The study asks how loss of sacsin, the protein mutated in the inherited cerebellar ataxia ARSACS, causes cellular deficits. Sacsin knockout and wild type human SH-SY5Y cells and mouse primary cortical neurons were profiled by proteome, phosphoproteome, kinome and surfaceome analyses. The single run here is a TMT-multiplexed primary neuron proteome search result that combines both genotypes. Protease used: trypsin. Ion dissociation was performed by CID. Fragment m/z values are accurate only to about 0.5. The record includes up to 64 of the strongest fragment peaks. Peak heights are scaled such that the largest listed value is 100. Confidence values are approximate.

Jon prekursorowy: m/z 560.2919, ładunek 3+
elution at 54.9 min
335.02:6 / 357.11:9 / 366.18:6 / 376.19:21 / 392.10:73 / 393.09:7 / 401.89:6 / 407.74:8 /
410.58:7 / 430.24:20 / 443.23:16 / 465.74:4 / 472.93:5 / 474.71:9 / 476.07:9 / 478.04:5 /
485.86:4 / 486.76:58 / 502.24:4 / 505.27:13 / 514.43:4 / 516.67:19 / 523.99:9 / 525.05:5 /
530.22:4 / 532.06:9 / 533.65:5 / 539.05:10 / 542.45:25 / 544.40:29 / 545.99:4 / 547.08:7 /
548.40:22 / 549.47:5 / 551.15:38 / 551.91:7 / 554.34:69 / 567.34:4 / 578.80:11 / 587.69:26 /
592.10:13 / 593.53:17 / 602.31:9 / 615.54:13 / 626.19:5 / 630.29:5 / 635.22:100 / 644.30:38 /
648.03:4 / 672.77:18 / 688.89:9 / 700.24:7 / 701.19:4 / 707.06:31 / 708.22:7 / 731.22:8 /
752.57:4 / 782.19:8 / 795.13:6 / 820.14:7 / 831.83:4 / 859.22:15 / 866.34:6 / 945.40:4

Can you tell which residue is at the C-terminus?
R, arginine.

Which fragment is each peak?
635.22 b10-18^2+ | 392.10 y3 | 554.34 prec-18^3+ | 486.76 b7^2+ | 644.30 b10^2+ | 707.06 y6 | 544.40 b8^2+ | 587.69 b9^2+ | 430.24 b6^2+ | 672.77 b11^2+ | 859.22 b6 | 592.10 y5 | 505.27 y4 | 578.80 b9-18^2+ | 539.05 y9^2+ | 474.71 y8^2+ | 602.31 b4 | 731.22 b5 | 393.09 y3 M+1 | 820.14 y7 | 410.58 y7^2+ | 708.22 y6 M+1 | 335.02 y2

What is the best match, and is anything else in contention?
(+229.16)-GITTEQLDSLGC(+57.02)R
Estimated confidence: firm